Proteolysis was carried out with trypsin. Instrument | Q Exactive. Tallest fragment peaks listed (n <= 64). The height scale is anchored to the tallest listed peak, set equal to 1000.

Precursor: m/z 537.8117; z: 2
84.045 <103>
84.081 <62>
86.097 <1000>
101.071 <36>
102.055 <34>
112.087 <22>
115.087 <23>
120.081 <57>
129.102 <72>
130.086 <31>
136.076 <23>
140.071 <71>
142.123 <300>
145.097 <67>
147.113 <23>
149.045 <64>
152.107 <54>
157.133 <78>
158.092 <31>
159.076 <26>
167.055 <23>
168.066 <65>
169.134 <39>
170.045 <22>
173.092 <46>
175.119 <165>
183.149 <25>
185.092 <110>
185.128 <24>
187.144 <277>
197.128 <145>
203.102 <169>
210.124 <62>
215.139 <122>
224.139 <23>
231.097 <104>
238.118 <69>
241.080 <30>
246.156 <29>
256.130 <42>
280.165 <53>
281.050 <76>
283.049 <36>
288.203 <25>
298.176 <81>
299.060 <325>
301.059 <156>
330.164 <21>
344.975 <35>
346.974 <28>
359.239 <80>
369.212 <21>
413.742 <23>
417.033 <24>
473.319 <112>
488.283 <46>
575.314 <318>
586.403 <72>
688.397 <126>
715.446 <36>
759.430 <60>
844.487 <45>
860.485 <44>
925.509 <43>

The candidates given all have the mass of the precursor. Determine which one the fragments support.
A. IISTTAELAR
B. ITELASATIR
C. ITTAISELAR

Choose C, ITTAISELAR. Ion types: b and y; matched: 5 for A, 4 for B and 9 for C.

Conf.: 0.99
Fragment assignments: [(175.119, "y1"), (246.156, "y2"), (359.239, "y3"), (488.283, "y4"), (575.314, "y5"), (688.397, "y6"), (759.430, "y7"), (860.485, "y8"), (215.139, "b2"), (158.092, "y1-NH3"), (197.128, "b2-H2O"), (298.176, "b3-H2O"), (369.212, "b4-H2O"), (187.144, "a2"), (145.097, "int(TA-CO)"), (157.133, "int(AI-CO)"), (173.092, "int(TA)"), (185.092, "int(TT-H2O)"), (185.128, "int(AI)"), (203.102, "int(TT)"), (330.164, "int(ISE)"), (84.045, "immonium E-H2O"), (86.097, "immonium L/I"), (102.055, "immonium E"), (112.087, "immonium R-NH3")]